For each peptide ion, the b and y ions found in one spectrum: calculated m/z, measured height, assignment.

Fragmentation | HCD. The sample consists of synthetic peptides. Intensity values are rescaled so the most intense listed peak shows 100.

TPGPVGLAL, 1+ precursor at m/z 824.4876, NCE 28
199.108	9	b2
203.139	8	y2
256.129	6	b3
316.223	1	y3
353.182	6	b4
373.245	9	y4
452.250	60	b5
472.313	2	y5
509.272	20	b6
569.366	48	y6
622.356	83	b7
626.387	100	y7
693.393	83	b8
723.440	64	y8

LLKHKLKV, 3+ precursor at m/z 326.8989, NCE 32
118.086	26	y1
227.175	3	b2
246.181	56	y2
312.713	47	y5(2+)
359.265	29	y3
376.761	38	y6(2+)
433.303	23	y7(2+)
487.360	46	y4
620.424	10	b5
624.419	100	y5
752.514	14	y6

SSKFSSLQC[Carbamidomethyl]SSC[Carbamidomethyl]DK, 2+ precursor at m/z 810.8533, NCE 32
147.113	11	y1
175.071	5	b2
262.140	10	y2
303.166	20	b3
422.170	15	y3
433.224	6	b8(2+)
450.235	46	b4
509.202	17	y4
537.267	16	b5
596.234	26	y5
624.299	7	b6
659.774	2	y11(2+)
723.821	54	y12(2+)
737.383	8	b7
756.265	48	y6
767.337	17	y13(2+)
865.441	7	b8
884.324	34	y7
997.408	32	y8
1025.472	2	b9
1084.440	52	y9
1112.504	2	b10
1171.472	100	y10
1199.536	2	b11
1318.540	71	y11
1474.594	2	b13

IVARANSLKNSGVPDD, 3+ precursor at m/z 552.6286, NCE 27
134.045	5	y1
213.160	6	b2
249.072	4	y2
346.124	100	y3
440.298	2	b4
511.335	2	b5
534.320	3	b10(2+)
577.836	2	b11(2+)
606.346	5	b12(2+)
625.378	6	b6
655.881	34	b13(2+)
712.410	4	b7
722.363	5	y14(2+)
761.920	7	b15(2+)
771.897	2	y15(2+)
825.494	21	b8
953.589	4	b9

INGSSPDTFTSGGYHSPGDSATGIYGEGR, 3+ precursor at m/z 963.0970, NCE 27
228.134	18	b2
232.140	7	y2
285.156	10	b3
418.204	7	y4
459.220	3	b5
581.268	9	y5
683.815	5	y14(2+)
751.373	4	y7
752.345	7	y15(2+)
852.421	7	y8
862.387	5	y17(2+)
890.898	6	y18(2+)
923.458	4	y9
934.414	13	y19(2+)
984.938	21	y20(2+)
1010.490	27	y10
1058.472	14	y21(2+)
1108.996	15	y22(2+)
1166.509	7	y23(2+)
1215.036	100	y24(2+)
1258.552	23	y25(2+)
1279.591	40	y13
1302.068	8	y26(2+)
1330.578	27	y27(2+)
1366.623	22	y14
1387.600	12	y28(2+)
1503.682	7	y15

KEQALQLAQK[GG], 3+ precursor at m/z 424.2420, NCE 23
195.111	5	y2(2+)
230.629	12	y3(2+)
258.145	21	b2
261.156	67	y1
285.666	16	b5(2+)
287.171	9	y4(2+)
349.695	52	b6(2+)
351.201	5	y5(2+)
386.203	6	b3
389.214	34	y2
406.237	21	b7(2+)
441.756	7	b8(2+)
457.241	73	b4
460.251	52	y3
570.325	72	b5
573.336	44	y4
698.383	100	b6
701.394	10	y5
811.467	41	b7
882.504	12	b8

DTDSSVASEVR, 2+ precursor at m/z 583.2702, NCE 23
175.119	8	y1
217.082	32	b2
274.187	10	y2
332.109	18	b3
403.230	10	y3
419.141	21	b4
475.233	4	y9(2+)
490.262	39	y4
506.173	10	b5
525.757	3	y10(2+)
561.299	100	y5
605.241	11	b6
660.367	47	y6
676.278	8	b7
747.400	39	y7
763.310	2	b8
834.432	28	y8
949.458	41	y9
991.421	1	b10

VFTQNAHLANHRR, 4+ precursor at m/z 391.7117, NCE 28
175.119	9	y1
247.144	6	b2
301.839	2	y7(3+)
325.518	1	y8(3+)
327.183	4	y5(2+)
363.532	2	y9(3+)
383.725	9	y6(2+)
406.218	4	y10(3+)
439.901	39	y11(3+)
452.255	21	y7(2+)
487.773	24	y8(2+)
488.924	14	y12(3+)
544.795	100	y9(2+)
608.824	57	y10(2+)
659.348	31	y11(2+)

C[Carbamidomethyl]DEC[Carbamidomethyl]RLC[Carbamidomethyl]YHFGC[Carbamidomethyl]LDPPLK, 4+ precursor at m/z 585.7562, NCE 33
147.113	11	y1
227.655	5	y4(2+)
260.197	4	y2
276.065	6	b2
357.250	17	y3
405.107	2	b3
454.302	100	y4
553.537	4	b12(3+)
629.574	5	b14(3+)
647.742	7	b9(2+)
721.276	2	b10(2+)
727.329	2	y17(3+)
749.787	9	b11(2+)
829.802	10	b12(2+)
834.323	2	b6
899.466	5	y8
943.857	9	b14(2+)
994.354	2	b7
1046.534	2	y9
1157.417	4	b8

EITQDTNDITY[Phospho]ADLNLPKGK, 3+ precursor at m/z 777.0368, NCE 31
147.113	5	y1
204.134	13	y2
243.134	20	b2
332.229	5	y3
344.182	3	b3
385.250	4	y7(2+)
429.282	100	y4
478.282	3	y9(2+)
542.366	23	y5
599.797	4	y10(2+)
650.321	16	y11(2+)
656.409	26	y6
706.863	7	y12(2+)
764.376	8	y13(2+)
769.493	22	y7
821.398	4	y14(2+)
871.922	8	y15(2+)
884.520	21	y8
917.385	5	b8
929.435	17	y16(2+)
955.557	29	y9
993.464	4	y17(2+)
1043.988	10	y18(2+)
1198.587	18	y10
1299.634	35	y11
1412.719	5	y12
1527.745	4	y13

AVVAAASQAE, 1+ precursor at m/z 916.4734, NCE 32
148.060	9	y1
171.113	33	b2
219.098	6	y2
270.181	70	b3
341.218	77	b4
347.156	11	y3
412.255	100	b5
434.188	9	y4
483.293	58	b6
570.325	19	b7
576.262	5	y6
698.383	9	b8
769.420	12	b9